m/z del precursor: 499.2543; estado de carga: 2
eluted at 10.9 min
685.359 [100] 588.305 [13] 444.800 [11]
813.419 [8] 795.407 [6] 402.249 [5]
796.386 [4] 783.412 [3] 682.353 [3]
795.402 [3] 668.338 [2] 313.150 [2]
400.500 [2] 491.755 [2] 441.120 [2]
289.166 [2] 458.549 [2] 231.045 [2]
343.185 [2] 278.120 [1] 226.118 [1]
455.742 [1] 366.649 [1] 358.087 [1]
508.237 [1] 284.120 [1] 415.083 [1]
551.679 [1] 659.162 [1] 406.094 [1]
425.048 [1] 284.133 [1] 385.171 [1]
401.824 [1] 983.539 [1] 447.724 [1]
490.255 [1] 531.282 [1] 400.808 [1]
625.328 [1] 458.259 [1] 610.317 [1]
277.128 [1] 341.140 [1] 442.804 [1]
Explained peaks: 289.166: y3, 402.249: y4, 531.282: y5, 588.305: y6, 685.359: y7, 343.185: y7 2+, 813.419: y8, 455.742: y9 2+, 313.150: b3, 668.338: y7-NH3, 795.407: y8-H2O, 796.386: y8-NH3, 490.255: precursor-H2O 2+, 226.118: internal PQ
Match: SPQPGELGGR
How sure: firm
Modifications: none
Formula: C41H68N14O15
Mass error: -4.8 ppm
Share of listed intensity explained: 73%
Backbone bonds with an ion: 7 of 9
Protein's organism: Bos taurus
Order not fixed by the main ion series: G8-R10

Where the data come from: Sample organism: Bos taurus. Recorded for this sample: material: pool of 4 embryos; time: 8-12 cell stage. The protease used was trypsin. Source instrument: timsTOF.